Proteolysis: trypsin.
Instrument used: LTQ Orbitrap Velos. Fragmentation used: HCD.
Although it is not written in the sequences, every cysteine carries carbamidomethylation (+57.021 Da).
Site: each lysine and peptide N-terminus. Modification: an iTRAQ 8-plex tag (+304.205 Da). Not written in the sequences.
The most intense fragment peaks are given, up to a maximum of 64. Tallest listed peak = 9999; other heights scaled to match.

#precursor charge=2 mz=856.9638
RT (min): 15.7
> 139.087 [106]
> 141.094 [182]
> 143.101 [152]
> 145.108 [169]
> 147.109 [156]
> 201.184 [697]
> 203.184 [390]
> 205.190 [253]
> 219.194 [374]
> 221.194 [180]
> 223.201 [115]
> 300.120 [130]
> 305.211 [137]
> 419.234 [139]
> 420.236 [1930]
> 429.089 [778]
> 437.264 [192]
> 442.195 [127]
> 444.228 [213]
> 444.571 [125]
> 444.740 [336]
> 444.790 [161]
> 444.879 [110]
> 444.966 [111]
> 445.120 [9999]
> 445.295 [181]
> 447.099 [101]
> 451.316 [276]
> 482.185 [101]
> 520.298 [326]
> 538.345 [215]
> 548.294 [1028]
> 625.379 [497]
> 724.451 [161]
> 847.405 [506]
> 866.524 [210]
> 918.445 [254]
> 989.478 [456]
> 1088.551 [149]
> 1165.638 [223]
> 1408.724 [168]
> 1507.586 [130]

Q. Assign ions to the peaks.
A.
451.32,y1 +K
538.35,y2 +S
625.38,y3 +S
724.45,y4 +V
866.52,y6 +AA
1165.64,y9 +PSD
420.24,b1 +D
548.29,b2 +Q
847.41,b5 +PSD
918.45,b6 +A
989.48,b7 +A
1088.55,b8 +V
520.30,a2
300.12,internal PSD
442.20,internal PSDAA
305.21,intact tag

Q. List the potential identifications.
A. DQPSDAAVSSK, probability 99%

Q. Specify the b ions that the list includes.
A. b1, b2, b5, b6, b7 and b8.

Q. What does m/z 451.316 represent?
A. Assignment for m/z 451.316: y1, i.e. the last residue (K), charge 1+.

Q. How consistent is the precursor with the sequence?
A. Expected m/z 856.9674; deviation -4.2 ppm.

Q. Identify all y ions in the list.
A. y1, y2, y3, y4, y6 and y9.